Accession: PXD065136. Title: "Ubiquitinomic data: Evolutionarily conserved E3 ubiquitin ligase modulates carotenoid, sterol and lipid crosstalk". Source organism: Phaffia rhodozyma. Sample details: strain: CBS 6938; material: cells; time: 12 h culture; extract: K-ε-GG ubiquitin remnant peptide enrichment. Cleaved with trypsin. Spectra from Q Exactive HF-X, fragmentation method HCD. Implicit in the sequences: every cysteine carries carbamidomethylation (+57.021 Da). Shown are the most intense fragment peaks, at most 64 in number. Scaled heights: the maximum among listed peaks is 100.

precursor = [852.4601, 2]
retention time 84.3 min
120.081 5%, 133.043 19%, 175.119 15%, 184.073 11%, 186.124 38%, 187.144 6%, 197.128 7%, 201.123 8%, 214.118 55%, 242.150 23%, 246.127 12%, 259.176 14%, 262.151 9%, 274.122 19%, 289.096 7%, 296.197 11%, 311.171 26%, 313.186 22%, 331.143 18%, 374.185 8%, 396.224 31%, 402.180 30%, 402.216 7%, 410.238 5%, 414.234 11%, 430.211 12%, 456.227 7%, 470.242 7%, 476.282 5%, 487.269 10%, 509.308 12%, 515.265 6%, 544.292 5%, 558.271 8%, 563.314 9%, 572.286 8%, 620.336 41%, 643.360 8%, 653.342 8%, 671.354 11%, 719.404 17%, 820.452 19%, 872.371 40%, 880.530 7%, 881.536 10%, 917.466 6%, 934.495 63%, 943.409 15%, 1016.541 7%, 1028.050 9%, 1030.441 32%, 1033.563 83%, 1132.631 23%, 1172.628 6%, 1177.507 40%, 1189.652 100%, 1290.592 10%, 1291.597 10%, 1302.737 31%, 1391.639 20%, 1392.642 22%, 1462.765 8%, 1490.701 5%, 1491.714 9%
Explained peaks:
133.043	immonium C(cam)
175.119	y1
186.124	internal-VN-CO
201.123	internal-TV
214.118	internal-VN
242.150	b3
246.127	internal-LC-CO
262.151	y2
274.122	internal-LC
313.186	internal-VVN
331.143	internal-CLG
374.185	a4
402.180	b4
402.216	y8-NH3++
414.234	internal-VVNT
430.211	internal-CLGV
476.282	y4
487.269	a5
515.265	b5
544.292	a6
563.314	y5
572.286	b6
620.336	y6
643.360	y13-NH3++
653.342	b7-H2O
671.354	b7
719.404	y7
820.452	y8
917.466	y9-NH3
934.495	y9
1016.541	y10-NH3
1033.563	y10
1132.631	y11
1172.628	y12-NH3
1189.652	y12
1302.737	y13
1462.765	y14
Possible identities: {"GALCLGVVNTVGSTISR": "99%"}
Modified residues: only the fixed ones | Chemical formula: C71H126N22O24S | Theoretical neutral mass: 1702.9036 Da | Error: +1.2 ppm | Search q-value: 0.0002 | Order taken from the database: G1-L3, T14-I15